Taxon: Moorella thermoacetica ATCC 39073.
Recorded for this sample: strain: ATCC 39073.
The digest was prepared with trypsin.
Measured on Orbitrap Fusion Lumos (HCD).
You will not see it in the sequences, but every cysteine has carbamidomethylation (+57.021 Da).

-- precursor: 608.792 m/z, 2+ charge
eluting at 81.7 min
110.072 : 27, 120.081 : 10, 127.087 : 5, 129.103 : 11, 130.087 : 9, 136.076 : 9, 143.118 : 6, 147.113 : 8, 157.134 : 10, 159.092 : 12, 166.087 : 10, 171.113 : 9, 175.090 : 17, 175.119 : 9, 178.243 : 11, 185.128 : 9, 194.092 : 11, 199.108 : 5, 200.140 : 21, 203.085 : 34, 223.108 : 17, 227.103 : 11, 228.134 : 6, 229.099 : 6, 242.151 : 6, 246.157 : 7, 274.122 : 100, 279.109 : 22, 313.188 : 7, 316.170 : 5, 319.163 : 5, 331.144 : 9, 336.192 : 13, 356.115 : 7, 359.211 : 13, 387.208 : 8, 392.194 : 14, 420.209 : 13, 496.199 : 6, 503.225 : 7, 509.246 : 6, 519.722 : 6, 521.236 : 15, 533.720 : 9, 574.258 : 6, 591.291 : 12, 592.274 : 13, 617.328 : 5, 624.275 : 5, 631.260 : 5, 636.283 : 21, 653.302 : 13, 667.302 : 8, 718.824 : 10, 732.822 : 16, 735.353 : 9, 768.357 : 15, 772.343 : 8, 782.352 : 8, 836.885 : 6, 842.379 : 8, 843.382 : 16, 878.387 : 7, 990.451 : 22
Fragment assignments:
* 120.08 = immonium F
* 136.08 = immonium Y
* 175.12 = y1
* 200.14 = a2
* 228.13 = b2
* 509.25 = y4
* 624.28 = y5
* 842.38 = y7
Assignment: NLFAFDYNGR
Estimated confidence: strong, 90%
PTMs: none | Theoretical neutral mass: 1215.5673 Da | Bond coverage: 5 of 9 | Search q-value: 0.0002 | Order taken from the database: N1-L2, A4-F5, Y7-G9